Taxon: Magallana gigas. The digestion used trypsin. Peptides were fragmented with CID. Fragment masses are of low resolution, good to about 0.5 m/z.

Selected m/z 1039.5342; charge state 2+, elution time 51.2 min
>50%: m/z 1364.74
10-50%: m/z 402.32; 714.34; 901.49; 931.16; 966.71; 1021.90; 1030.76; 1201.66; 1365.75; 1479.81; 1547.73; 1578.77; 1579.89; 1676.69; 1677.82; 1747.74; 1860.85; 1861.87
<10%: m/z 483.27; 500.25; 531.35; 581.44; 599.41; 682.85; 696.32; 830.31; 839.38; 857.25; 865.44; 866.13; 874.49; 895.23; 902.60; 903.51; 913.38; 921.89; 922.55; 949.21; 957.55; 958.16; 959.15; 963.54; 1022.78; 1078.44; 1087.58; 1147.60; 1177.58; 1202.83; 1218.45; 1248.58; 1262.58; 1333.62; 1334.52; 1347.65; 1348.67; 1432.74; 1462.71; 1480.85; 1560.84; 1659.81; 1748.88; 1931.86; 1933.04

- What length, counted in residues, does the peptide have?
  It has 19 residues.

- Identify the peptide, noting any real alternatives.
  1) GSQQVVDYNGERTLEALAK (0.99)

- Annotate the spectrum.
  - y(12), 1364.74
- y(12)+i, 1365.75
- b(15), 1676.69
- y(14), 1578.77
- y(13), 1479.81
- b(17), 1860.85
- precursor-H2O(2+), 1030.76
- y(8), 901.49
- b(16), 1747.74
- b(18)(2+), 966.71
- b(17)+i, 1861.87
- b(17)(2+), 931.16
- y(11), 1201.66
- b(14), 1547.73
- y(14)+i, 1579.89
- y(4), 402.32
- b(7), 714.34
- y(10), 1087.58
- b(16)+i, 1748.88
- y(13)+i, 1480.85
- b(12), 1333.62
- y(12)-NH3, 1347.65
- b(16)(2+), 874.49
- b(6), 599.41
- b(5), 500.25
- b(11), 1177.58
- b(18), 1931.86
- a(9), 963.54
- b(18)+i, 1933.04
- y(12)(2+), 682.85
- y(13)-NH3, 1462.71
- y(8)+i, 902.60
- b(12)+i, 1334.52
- y(12)-NH3+i, 1348.67
- b(7)-H2O, 696.32
- b(5)-NH3, 483.27
- y(11)+i, 1202.83
- y(14)-H2O, 1560.84
- b(6)-H2O, 581.44
- y(5), 531.35

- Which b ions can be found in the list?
  b5, b6, b7, b11, b12, b14, b15, b16, b17 and b18.

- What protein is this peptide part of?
  Protein disulfide-isomerase (CGI_10026048, K1Q6X5), residues 444 to 462; the same sequence is also encoded elsewhere (other genes: 5).